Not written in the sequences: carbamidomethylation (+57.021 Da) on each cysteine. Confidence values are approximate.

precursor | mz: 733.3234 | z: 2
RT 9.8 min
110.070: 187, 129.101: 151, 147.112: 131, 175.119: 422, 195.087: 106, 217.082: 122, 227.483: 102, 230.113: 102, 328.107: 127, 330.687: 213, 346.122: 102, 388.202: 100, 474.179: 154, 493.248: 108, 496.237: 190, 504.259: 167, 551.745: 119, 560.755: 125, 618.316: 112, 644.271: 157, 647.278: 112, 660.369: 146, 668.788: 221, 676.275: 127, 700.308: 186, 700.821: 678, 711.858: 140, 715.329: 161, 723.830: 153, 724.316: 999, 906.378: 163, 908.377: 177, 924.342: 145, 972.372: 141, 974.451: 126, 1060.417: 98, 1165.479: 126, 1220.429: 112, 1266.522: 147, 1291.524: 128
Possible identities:
* AQTLQSEDSEDSR, high, 90%
Modifications: none
Monoisotopic mass: 1464.6328 Da
Share of listed intensity explained: 28%
Neutral mass: 1464.632 Da
Ions assigned:
175.12	y1
924.34	y8
1165.48	y10
1266.52	y11
1291.52	b12
346.12	y6-NH3 2+
724.32	precursor-H2O 2+

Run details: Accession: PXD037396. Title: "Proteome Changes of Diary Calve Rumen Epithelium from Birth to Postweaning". Sample from Bos taurus. Sample details: strain: Holstein; material: rumen epithelium. Proteolytic enzyme: trypsin. Instrument: Q Exactive HF; fragmentation: HCD.